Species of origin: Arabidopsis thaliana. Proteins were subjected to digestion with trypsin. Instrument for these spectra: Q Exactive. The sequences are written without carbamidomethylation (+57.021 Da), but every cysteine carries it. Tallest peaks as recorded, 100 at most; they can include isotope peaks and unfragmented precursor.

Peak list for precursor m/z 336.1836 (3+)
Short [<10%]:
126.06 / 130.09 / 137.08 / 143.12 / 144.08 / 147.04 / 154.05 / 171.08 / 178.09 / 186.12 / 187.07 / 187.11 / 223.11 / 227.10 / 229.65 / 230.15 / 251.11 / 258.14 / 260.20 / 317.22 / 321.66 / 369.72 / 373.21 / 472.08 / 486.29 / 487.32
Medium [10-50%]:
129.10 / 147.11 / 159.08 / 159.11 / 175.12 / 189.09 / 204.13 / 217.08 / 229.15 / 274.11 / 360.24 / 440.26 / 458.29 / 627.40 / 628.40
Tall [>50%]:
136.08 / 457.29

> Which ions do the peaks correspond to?
  175.12 y1 +R
  360.24 y3 +GK
  457.29 y4 +P
  229.15 y4^2+
  627.40 y6 +GL
  251.11 b2 +YS
  440.26 y4-NH3
  369.72 y7-H2O^2+
  223.11 a2
  159.08 internal-EG-CO
  186.12 internal-GK
  187.07 internal-EG
  189.09 internal-SE-CO
  217.08 internal-SE
  274.11 internal-SEG
  136.08 Imm-Y
  137.08 Imm-Y M+1
  229.65 y4^2+ M+1
  230.15 y4^2+ M+2
  458.29 y4 M+1
  628.40 y6 M+1

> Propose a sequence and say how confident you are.
YSEGLPGKR - 0.95

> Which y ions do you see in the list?
y1, y3, y4 and y6.

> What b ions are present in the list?
b2.